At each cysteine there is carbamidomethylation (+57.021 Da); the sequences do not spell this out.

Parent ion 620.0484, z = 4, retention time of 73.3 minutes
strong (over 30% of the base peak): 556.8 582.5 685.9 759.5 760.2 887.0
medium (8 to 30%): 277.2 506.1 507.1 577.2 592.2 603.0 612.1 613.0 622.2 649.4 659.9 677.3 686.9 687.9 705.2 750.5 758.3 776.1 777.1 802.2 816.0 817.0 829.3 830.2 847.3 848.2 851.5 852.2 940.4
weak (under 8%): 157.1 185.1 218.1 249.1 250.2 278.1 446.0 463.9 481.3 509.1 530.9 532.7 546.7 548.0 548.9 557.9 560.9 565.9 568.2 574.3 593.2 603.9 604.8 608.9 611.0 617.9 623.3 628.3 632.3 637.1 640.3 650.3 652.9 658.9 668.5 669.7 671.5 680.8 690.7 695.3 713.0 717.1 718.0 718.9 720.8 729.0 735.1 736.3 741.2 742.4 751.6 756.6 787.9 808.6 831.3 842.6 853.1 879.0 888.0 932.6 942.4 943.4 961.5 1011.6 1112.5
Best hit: EGYNQIAAIFEETAGNEREHAK - very high
Elemental formula: C106H161N31O38
Calculated monoisotopic mass: 2476.1619 Da
Precursor error: +1.1 ppm
Explained intensity: 38%
Backbone bonds with an ion: 11 of 21
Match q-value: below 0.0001
From protein: Rubredoxin (HMPREF0389_01209, D6GSX2)
Taxon: Filifactor alocis
Residues the ladder does not order: E1-Q5, G15-E17, R18-H20, A21-K22
Assigned peaks: y2 = 218.1 | y5 = 640.3 | y8 = 940.4 | y9 = 1011.6 | y10 = 1112.5 | y10^2 = 556.8 | y12^2 = 685.9 | y13^2 = 759.5 | y14^2 = 816.0 | y15^2 = 851.5 | y16^2 = 887.0 | b5 = 592.2 | b6 = 705.2 | b8 = 847.3 | y13-H2O^2 = 750.5 | b5-H2O = 574.3 | b7-H2O = 758.3 | b8-H2O = 829.3 | b5 isotope = 593.2 | b8 isotope = 848.2

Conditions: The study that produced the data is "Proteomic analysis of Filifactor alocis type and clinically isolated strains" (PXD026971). Sample: Filifactor alocis. The sample: material: cells; medium: fastidious anaerobe agar; time: 3 days; extract: tryptic digest (PreOmics iST). The digestion used trypsin. The spectra come from Orbitrap Fusion, and fragmentation was by HCD. MS2 resolution: low (0.5 m/z tolerance).